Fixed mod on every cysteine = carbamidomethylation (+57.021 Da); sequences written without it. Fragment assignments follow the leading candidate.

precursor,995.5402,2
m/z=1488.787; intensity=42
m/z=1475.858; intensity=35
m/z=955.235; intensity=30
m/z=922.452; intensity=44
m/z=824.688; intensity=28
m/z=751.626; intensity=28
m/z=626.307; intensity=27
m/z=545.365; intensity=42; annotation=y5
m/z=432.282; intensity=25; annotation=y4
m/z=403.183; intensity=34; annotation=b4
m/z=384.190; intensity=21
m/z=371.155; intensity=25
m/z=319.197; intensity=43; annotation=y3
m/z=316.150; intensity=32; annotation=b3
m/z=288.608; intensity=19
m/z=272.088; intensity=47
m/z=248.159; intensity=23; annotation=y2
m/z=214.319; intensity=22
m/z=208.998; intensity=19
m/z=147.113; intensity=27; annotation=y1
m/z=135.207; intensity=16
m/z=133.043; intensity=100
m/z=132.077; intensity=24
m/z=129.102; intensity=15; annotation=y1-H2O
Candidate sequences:
- LSDSVETALQSSGGILLATK, probability 0.90
Mods: none
Formula: C85H148N22O32
Theoretical neutral mass: 1989.0630 Da
Precursor mass error: +1.4 ppm
Intensity explained: 31%
Backbone bonds with an ion: 7 of 19
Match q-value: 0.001
Protein match: UvrABC system protein A (uvrA, S5ZP57)
Location: 228-247
Stretches of unproven order: L1-D3, V5-I15

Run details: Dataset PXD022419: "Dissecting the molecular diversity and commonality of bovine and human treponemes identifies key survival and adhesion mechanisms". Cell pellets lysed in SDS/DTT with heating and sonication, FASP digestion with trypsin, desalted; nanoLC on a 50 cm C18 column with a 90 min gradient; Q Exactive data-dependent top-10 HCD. Conditions of this sample: organism: Treponema pedis; material: cell pellet. The sample was digested using trypsin. The instrument in this experiment was Q Exactive.